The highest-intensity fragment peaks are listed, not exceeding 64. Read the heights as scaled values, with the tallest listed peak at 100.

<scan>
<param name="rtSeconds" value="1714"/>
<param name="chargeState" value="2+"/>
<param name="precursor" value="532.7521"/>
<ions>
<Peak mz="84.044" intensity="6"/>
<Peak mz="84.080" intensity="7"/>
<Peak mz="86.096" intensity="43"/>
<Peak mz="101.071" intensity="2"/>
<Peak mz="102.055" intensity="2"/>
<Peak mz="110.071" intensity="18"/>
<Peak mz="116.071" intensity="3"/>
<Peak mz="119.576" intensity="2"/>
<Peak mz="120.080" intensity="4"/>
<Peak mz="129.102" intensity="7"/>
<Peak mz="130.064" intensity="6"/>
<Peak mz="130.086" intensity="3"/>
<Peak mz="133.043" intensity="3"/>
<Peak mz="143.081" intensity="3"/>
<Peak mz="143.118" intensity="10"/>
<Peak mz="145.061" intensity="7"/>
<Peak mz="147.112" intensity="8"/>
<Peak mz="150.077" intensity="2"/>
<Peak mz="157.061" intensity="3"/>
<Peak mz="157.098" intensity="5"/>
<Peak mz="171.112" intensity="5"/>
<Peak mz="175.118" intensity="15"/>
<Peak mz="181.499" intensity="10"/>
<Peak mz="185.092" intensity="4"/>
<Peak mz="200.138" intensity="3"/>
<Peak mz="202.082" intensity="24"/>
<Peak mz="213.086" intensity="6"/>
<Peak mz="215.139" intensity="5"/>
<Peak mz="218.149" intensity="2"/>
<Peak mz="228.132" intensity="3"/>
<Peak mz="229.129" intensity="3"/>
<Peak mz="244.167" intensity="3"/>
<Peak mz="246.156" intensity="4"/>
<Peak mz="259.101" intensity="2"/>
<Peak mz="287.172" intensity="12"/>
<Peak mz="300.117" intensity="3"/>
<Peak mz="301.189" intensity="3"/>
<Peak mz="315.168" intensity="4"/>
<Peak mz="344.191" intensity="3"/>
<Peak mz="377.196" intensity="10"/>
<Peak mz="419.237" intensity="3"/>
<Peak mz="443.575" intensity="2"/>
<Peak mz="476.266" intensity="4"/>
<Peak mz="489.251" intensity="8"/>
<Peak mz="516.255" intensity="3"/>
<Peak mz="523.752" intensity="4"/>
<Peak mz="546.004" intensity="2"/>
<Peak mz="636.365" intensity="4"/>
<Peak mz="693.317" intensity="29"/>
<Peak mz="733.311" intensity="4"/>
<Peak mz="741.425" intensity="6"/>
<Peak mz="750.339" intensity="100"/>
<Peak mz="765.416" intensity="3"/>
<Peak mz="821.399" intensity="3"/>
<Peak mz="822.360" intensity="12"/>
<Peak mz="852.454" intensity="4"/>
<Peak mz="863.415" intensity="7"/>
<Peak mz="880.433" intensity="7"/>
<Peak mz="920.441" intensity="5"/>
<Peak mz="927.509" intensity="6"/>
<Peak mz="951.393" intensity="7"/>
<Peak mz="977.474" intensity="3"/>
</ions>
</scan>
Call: SGGLGC(+57.02)GVMAR - confident
Molecular formula: C41H73N15O14S2
Monoisotopic mass: 1063.4903 Da
Error: -0.6 ppm
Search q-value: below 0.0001
Protein match: Uncharacterized protein (TGME49_232800, S8EZP4)
Residues: 957-967
Species: Toxoplasma gondii
Precursor neutral mass: 1063.490 Da
Order not shown by the fragments: C6-G7
Interpreted peaks: imm(L/I) (86.096); int(GV-CO) (129.102); imm(C(cam)) (133.043); int(GL-CO) (143.118); b2 (145.061); int(GV) (157.098); int(GL) (171.112); y1 (175.118); b3 (202.082); int(GGL) (228.132); y2-NH3 (229.129); y2 (246.156); a4 (287.172); b4 (315.168); y3 (377.196); y4 (476.266); y5-NH3 (516.255); precursor-H2O²⁺ (523.752); y6 (693.317); y7-NH3 (733.311); y7 (750.339); y8 (863.415); y9 (920.441); y10 (977.474)

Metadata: The material is from Toxoplasma gondii ME49. The sample: strain: ME49; extract: in-gel tryptic digest. Protein digestion was performed with trypsin. Mass spectrometer: Orbitrap Eclipse.